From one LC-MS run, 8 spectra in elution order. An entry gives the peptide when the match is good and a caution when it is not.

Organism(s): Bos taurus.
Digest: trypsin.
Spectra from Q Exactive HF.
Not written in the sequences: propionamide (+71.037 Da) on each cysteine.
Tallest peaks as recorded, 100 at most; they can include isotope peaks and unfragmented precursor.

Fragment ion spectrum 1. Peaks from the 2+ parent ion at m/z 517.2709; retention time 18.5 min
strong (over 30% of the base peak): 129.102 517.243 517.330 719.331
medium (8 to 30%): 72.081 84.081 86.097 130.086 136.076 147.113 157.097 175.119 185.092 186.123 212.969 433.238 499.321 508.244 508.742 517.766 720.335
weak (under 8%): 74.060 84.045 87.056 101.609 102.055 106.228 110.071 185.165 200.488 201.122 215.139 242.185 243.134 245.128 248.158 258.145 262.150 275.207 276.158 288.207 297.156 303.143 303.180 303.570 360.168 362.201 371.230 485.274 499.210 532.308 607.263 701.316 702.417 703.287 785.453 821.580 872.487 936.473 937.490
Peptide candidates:
1) PSM[Oxidation]GLVANTK	0.99
Backbone bonds with an ion: 8 of 9
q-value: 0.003
Fragment ions: y(1) 147.113; y(2) 248.158; y(3) 362.201; y(4) 433.238; y(5) 532.308; y(7) 702.417; y(9) 936.473; b(2) 185.092; y(1)-H2O 129.102; y(1)-NH3 130.086; y(5)-NH3++ 258.145; y(8)-CH4SO 785.453; a(2) 157.097; parent-CH4SO++ 485.274; imm(V) 72.081; imm(T) 74.060; imm(K-NH3) 84.081; imm(L/I) 86.097; imm(N) 87.056

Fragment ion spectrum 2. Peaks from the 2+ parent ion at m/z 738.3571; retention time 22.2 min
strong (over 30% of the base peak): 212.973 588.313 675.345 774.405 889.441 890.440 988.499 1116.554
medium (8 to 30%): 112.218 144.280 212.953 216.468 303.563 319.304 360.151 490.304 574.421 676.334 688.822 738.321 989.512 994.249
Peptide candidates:
1) SSGQQVDVSPTSQR	0.90
Backbone bonds with an ion: 6 of 13
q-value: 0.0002
Fragment ions: y(5) 588.313; y(6) 675.345; y(7) 774.405; y(8) 889.441; y(9) 988.499; y(10) 1116.554; b(4) 360.151; y(8) isotope 890.440

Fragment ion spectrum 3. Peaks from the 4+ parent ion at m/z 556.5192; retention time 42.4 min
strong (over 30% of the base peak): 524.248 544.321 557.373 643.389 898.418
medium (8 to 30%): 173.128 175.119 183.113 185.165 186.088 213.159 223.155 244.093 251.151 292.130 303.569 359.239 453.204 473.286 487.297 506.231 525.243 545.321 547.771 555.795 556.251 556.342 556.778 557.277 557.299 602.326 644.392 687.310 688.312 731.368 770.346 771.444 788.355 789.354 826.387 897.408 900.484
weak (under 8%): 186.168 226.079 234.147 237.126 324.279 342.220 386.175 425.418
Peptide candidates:
1) HIDSAYTYQNEEQVGQAIR as its M+1 isotope	0.98
Backbone bonds with an ion: 12 of 18
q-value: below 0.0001
Fragment ions: y(1) 175.119; y(3) 359.239; y(4) 487.297; y(5) 544.321; y(6) 643.389; y(7) 771.444; y(8) 900.484; b(2) 251.151; b(4) 453.204; b(5) 524.248; b(6) 687.310; b(7) 788.355; y(3)-NH3 342.220; b(5)-H2O 506.231; b(7)-H2O 770.346; a(2) 223.155; int GQ 186.088; int NE 244.093; int YQ 292.130; y(5) isotope 545.321; y(6) isotope 644.392; b(6) isotope 688.312; b(7) isotope 789.354

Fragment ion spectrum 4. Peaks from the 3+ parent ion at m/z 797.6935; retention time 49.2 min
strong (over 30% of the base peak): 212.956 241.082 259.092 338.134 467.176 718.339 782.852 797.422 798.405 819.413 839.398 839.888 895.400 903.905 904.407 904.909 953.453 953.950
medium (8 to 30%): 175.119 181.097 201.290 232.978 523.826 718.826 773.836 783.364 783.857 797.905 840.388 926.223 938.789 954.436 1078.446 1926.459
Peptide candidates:
1) EPEEVELEEDEDKTGQLNMR as its M+1 isotope	0.90
Backbone bonds with an ion: 7 of 19
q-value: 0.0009
Fragment ions: y(1) 175.119; y(7) 819.413; y(12)++ 718.339; y(13)++ 782.852; y(14)++ 839.398; y(15)++ 903.905; y(16)++ 953.453; y(13)-H2O++ 773.836; y(15)-NH3++ 895.400; b(3)-H2O 338.134; b(4)-H2O 467.176; int EE-H2O 241.082; int EE 259.092; y(15)++ isotope 904.407; y(15)++ 2nd isotope 904.909; y(16)++ isotope 953.950

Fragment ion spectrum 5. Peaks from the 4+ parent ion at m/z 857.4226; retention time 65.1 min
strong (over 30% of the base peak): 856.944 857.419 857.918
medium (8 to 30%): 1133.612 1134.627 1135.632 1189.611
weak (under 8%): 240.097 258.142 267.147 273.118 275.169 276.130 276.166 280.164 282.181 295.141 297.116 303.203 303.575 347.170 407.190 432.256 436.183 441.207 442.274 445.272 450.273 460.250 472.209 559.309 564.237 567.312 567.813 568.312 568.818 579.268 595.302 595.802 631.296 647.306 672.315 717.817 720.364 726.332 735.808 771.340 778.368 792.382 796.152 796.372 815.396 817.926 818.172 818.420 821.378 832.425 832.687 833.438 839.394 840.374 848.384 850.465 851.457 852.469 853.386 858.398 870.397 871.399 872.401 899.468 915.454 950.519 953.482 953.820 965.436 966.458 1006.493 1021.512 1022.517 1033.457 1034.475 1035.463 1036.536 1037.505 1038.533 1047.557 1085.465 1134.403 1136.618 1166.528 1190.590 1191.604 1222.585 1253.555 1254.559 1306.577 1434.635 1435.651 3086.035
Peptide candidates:
1) FFNEVFKDSTQAPAITPQSQPASTDSSVAVQK as its M+1 isotope	0.55
2) FFN[Deamidated]EVFKDSTQAPAITPQSQPASTDSSVAVQK	0.25
3) FFNEVFKDSTQ[Deamidated]APAITPQSQPASTDSSVAVQK	0.05
Either deamidation, or the instrument picked a heavier isotope.
Fragment ions for the leading candidate: y(2) 275.169; y(4) 445.272; y(8) 833.438; y(10) 1021.512; y(12) 1189.611; y(12)++ 595.302; y(16)++ 815.396; y(29)+++ 1006.493; b(2) 295.141; b(11)++ 672.315; y(2)-NH3 258.142; b(15)-H2O++ 839.394; a(2) 267.147; y(12)++ isotope 595.802; y(10) isotope 1022.517

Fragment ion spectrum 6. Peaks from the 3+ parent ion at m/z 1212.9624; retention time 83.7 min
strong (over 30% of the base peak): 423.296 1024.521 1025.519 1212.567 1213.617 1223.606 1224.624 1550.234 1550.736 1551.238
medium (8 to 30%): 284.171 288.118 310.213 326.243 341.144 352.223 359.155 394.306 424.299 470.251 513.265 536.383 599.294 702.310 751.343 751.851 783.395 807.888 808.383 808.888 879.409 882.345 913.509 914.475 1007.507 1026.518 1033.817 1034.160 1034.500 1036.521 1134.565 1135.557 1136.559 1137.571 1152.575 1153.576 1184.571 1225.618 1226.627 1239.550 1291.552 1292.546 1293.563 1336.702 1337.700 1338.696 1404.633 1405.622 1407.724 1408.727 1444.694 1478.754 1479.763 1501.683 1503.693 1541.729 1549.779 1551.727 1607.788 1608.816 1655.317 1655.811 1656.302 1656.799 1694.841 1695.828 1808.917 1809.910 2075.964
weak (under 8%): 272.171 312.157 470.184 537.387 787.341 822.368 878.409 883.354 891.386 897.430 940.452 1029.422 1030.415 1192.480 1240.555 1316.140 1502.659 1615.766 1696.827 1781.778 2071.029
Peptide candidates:
1) VLLPIPDQ[Deamidated]EGPEEFYVLSEAALAQPQSLEWHK as its M+2 isotope	0.70
2) VLLPIPDQEGPEEFYVLSEAALAQPQSLEWHK as its M+3 isotope	0.15
Either deamidation, or the instrument picked a heavier isotope.
Fragment ions for the leading candidate: y(2) 284.171; y(3) 470.251; y(4) 599.294; y(8) 1024.521; y(9) 1152.575; y(10) 1223.606; y(11) 1336.702; y(12) 1407.724; y(13) 1478.754; y(14) 1607.788; y(15) 1694.841; y(26)++ 1501.683; y(27)++ 1550.234; y(29)++ 1655.317; b(3) 326.243; b(4) 423.296; b(5) 536.383; y(8)-NH3 1007.507; y(9)-H2O 1134.565; y(9)-NH3 1135.557; y(27)-NH3++ 1541.729; int SEA 288.118; int SEAA 359.155; b(4) isotope 424.299; b(5) isotope 537.387; y(8) isotope 1025.519; y(8) 2nd isotope 1026.518; y(9)-NH3 isotope 1136.559; y(9)-NH3 2nd isotope 1137.571; y(9) isotope 1153.576; y(11) isotope 1337.700; y(11) 2nd isotope 1338.696; y(12) isotope 1408.727; y(13) isotope 1479.763; y(27)++ isotope 1550.736; y(27)++ 2nd isotope 1551.238; y(27)++ 3rd isotope 1551.727; y(29)++ isotope 1655.811; y(29)++ 2nd isotope 1656.302; y(29)++ 3rd isotope 1656.799

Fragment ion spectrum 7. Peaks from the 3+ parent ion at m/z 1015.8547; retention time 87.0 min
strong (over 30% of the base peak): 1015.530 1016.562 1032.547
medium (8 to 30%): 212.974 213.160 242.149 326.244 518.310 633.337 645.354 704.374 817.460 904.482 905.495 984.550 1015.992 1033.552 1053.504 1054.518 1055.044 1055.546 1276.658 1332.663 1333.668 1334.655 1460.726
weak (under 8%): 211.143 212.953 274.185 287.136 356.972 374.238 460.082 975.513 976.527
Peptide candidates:
1) VLLFGDSITQFSFQQGGWGASLADMLVR as its M+2 isotope	0.90
Backbone bonds with an ion: 13 of 27
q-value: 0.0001
Fragment ions: y(2) 274.185; y(4) 518.310; y(5) 633.337; y(6) 704.374; y(7) 817.460; y(8) 904.482; y(9) 975.513; y(10) 1032.547; y(13) 1332.663; y(14) 1460.726; b(2) 213.160; b(3) 326.244; b(6) 645.354; y(10) isotope 1033.552; y(13) isotope 1333.668

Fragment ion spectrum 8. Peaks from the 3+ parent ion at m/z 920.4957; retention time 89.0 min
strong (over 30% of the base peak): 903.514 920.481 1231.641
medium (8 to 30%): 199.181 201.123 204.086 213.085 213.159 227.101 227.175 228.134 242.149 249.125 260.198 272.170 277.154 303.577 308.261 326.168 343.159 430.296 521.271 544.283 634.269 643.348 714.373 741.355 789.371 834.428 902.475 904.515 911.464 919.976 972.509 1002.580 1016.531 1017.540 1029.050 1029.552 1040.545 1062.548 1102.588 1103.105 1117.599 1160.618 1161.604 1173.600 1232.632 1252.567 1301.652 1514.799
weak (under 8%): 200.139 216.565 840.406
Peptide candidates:
1) ILGSVDFLGNPMGLLNDVSEGVTGLIK as its M+1 isotope	0.90
Backbone bonds with an ion: 9 of 26
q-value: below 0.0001
Fragment ions: y(2) 260.198; y(4) 430.296; y(9) 903.514; y(10) 1002.580; y(11) 1117.599; y(12) 1231.641; b(2) 227.175; b(10) 1016.531; b(13) 1301.652; b(7)-H2O 714.373; a(2) 199.181; int LND 343.159; y(9) isotope 904.515; b(10) isotope 1017.540